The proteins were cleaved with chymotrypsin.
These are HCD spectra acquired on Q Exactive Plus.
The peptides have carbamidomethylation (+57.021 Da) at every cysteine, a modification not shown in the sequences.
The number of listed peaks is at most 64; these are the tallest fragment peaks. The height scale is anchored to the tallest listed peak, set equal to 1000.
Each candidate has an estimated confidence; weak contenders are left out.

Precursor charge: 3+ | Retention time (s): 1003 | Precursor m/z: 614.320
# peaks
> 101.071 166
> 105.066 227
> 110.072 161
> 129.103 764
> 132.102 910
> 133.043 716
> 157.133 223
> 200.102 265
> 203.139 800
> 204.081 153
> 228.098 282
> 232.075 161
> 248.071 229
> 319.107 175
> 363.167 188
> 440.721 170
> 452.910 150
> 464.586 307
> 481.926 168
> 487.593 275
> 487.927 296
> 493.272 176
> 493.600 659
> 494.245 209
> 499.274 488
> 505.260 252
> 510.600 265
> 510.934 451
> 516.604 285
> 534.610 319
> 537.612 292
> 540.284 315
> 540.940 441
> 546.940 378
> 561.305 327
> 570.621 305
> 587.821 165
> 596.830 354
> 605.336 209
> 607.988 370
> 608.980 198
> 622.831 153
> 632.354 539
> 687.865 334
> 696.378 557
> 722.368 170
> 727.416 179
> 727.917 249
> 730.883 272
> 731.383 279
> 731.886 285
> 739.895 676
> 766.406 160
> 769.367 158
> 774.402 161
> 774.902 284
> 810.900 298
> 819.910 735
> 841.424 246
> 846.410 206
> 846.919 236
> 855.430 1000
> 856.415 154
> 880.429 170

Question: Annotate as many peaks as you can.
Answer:
  101.071 imm Q
  110.072 imm H
  132.102 y(1)
  133.043 imm C(cam)
  200.102 internal AQ
  203.139 y(2)
  204.081 internal CA-CO
  232.075 internal CA
  248.071 internal SC
  319.107 internal SCA
  363.167 y(3)
  440.721 b(8)(2+)
  494.245 b(4)
  561.305 b(10)(2+)
  587.821 b(11)-H2O(2+)
  596.830 b(11)(2+)
  632.354 b(12)(2+)
  687.865 b(13)-NH3(2+)
  696.378 b(13)(2+)
  730.883 b(14)-H2O(2+)
  731.383 b(14)-NH3(2+)
  731.886 b(14)-NH3(2+) iso1
  739.895 b(14)(2+)
  810.900 b(15)-H2O(2+)
  819.910 b(15)(2+)
  846.410 b(16)-H2O(2+)
  846.919 b(16)-NH3(2+)
  855.430 b(16)(2+)
  880.429 b(8)

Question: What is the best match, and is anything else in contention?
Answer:
  AREHGSNKKLAAQSCAL	99%

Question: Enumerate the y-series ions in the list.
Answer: y1, y2 and y3.

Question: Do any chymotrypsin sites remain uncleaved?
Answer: 1 found, after L10.